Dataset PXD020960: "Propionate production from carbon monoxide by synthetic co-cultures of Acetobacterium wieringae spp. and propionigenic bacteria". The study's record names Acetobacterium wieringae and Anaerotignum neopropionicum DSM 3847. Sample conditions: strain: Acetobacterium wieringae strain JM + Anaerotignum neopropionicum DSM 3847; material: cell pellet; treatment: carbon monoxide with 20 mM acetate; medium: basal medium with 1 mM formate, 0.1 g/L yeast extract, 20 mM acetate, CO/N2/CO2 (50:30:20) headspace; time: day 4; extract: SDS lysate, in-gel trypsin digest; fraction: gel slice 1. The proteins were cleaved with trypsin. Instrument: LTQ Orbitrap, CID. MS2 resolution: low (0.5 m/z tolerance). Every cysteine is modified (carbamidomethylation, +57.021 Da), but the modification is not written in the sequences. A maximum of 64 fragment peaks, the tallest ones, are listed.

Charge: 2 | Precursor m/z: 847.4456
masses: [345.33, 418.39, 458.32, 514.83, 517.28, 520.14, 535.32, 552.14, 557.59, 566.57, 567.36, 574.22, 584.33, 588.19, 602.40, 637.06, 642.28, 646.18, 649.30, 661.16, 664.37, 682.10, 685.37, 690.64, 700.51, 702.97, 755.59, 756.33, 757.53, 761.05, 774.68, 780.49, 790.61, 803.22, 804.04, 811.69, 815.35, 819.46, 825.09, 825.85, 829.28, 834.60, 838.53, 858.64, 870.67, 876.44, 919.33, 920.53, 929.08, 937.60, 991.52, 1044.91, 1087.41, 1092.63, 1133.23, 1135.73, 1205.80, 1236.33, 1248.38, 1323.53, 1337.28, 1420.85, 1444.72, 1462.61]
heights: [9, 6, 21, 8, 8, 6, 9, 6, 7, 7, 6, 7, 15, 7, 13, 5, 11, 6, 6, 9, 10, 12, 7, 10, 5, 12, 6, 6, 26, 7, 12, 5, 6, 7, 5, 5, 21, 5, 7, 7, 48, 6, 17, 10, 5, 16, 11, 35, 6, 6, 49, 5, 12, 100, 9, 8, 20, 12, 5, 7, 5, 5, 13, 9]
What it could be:
#1 SEGSQITAYDAILLGR (confident)
Modifications: none; Elemental formula: C73H120N20O26; Theoretical neutral mass: 1692.8683 Da; Error: +4.9 ppm; Share of listed intensity explained: 49%; Backbone bonds with an ion: 10 of 15; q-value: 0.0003; Neutral mass: 1692.877 Da
Assignments:
- y3, 345.33
- y4, 458.32
- y6, 642.28
- y7, 757.53
- y8, 920.53
- y9, 991.52
- y10, 1092.63
- y11, 1205.80
- y13, 1420.85
- b6, 602.40
- b9, 937.60
- b14, 1462.61
- b6-H2O, 584.33
- b7-H2O, 685.37
- b8-H2O, 756.33
- b9-H2O, 919.33
- b14-H2O, 1444.72
- a6, 574.22
- prec-H2O 2+, 838.53